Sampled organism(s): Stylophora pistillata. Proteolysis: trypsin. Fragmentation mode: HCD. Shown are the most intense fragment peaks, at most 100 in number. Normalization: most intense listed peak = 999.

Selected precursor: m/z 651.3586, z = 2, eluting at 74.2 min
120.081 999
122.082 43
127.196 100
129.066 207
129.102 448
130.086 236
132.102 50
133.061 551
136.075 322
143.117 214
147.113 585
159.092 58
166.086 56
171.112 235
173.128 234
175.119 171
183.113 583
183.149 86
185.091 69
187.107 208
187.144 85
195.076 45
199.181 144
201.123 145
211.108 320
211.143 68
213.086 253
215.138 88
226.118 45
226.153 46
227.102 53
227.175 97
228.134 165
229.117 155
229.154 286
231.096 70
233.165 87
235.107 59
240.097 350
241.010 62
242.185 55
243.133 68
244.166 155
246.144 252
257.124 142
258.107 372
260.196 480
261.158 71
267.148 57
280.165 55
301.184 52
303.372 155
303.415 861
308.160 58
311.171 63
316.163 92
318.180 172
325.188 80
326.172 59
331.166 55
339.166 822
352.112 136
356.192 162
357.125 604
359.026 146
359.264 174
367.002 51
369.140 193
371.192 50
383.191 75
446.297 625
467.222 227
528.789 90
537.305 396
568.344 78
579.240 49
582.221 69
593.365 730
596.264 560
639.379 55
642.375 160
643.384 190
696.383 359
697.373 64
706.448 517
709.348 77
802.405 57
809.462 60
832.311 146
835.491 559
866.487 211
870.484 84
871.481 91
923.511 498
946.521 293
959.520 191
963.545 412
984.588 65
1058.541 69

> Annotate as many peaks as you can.
y1: 147.11
y2: 260.20
y3: 359.26
y4: 446.30
y5: 593.37
y6: 706.45
y7: 835.49
y8: 963.55
b2: 211.11
b3: 339.17
b4: 467.22
b5: 596.26
b6: 709.35
y1-H2O: 129.10
y1-NH3: 130.09
y2-H2O: 242.19
y8-NH3: 946.52
y9-H2O^2: 537.31
b5-NH3: 579.24
a2: 183.11
a3: 311.17
int. SV: 187.11
int. EL-CO: 215.14
int. VQ: 228.13
int. LF-CO: 233.17
int. FS: 235.11
int. QE-H2O: 240.10
int. EL: 243.13
int. QQ: 257.12
int. QE: 258.11
int. LF: 261.16
int. VQQ: 356.19
int. QEL: 371.19
imm. F: 120.08

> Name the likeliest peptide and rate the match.
[-17.0265]-QVQQELFSVLK
Certainty: 99%

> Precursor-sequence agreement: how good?
0.0 ppm, based on a calculated m/z of 651.3586.